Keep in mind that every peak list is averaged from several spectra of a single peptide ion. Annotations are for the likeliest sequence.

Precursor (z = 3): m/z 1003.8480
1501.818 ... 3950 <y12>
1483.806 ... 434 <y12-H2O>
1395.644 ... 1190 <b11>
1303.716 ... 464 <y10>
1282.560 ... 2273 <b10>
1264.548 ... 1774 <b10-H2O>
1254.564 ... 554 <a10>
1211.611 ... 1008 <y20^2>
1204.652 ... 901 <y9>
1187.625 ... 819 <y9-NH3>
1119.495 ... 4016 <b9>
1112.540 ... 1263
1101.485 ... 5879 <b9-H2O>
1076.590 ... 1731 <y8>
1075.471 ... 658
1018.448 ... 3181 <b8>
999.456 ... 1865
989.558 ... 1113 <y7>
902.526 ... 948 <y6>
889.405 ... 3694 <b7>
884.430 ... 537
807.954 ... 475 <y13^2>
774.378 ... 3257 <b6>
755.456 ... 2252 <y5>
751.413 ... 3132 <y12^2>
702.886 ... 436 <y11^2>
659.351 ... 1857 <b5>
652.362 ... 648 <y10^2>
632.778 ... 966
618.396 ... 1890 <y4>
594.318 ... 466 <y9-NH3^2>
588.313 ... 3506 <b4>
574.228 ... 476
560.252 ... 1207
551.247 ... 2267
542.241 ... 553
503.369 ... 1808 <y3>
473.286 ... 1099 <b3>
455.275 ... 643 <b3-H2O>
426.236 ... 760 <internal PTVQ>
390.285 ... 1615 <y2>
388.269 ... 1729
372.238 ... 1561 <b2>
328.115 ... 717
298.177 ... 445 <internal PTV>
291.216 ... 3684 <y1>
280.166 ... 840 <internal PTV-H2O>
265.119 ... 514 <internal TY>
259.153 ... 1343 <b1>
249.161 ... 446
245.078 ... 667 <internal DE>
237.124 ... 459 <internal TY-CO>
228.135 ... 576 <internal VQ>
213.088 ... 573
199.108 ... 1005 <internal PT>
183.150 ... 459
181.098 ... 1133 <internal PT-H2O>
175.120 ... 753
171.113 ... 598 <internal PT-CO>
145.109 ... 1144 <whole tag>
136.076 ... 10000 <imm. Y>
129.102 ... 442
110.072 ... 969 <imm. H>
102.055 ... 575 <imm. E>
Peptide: [iTRAQ4plex]-NITDADDETYIIPTVQSSFHDIVK[iTRAQ4plex] (99%)
Formula: C128[13C]6H209N31[15N]2O45 | Monoisotopic mass: 3008.5222 Da | Share of listed intensity explained: 85%

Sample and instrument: Origin (species): Plasmodium falciparum. Fragmentation | HCD.